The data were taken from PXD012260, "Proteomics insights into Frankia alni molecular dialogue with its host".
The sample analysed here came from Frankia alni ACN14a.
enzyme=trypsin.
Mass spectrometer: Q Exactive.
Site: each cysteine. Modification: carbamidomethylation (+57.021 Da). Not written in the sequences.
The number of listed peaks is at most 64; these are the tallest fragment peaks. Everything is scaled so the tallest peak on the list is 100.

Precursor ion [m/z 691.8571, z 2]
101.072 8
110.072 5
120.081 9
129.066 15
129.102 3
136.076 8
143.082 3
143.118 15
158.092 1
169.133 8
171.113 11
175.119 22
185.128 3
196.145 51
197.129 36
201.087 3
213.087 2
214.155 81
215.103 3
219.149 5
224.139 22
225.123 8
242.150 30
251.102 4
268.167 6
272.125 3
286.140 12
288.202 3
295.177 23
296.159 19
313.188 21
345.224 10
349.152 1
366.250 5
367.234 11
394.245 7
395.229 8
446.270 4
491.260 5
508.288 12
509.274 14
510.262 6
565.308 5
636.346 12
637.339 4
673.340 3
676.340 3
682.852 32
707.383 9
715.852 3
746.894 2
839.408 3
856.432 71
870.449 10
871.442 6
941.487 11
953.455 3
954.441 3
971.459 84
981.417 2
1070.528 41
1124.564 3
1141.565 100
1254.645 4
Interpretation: QIAVDYGQYGIR (90%)
Modified residues: none; Chemical formula: C62H95N17O19; Bond coverage: 10 of 11; Neutral mass: 1381.700 Da
Assigned peaks:
a1+	101.072
imm(Y)	136.076
internal-AV-CO	143.118
y1-NH3+	158.092
internal-AV	171.113
y1+	175.119
internal-IA	185.128
a2+	214.155
internal-VD	215.103
b2-H2O+	224.139
b2-NH3+	225.123
b2+	242.150
internal-AVD	286.140
y2+	288.202
b3-H2O+	295.177
b3-NH3+	296.159
b3+	313.188
y3+	345.224
internal-YGQ	349.152
b4-H2O+	394.245
b4-NH3+	395.229
y4-NH3+	491.260
y4+	508.288
b5-H2O+	509.274
b5-NH3+	510.262
y5+	636.346
y6-NH3+	676.340
p-H2O++	682.852
y7-NH3+	839.408
y7+	856.432
y8-H2O+	953.455
y8-NH3+	954.441
y8+	971.459
y9+	1070.528
y10+	1141.565
y11+	1254.645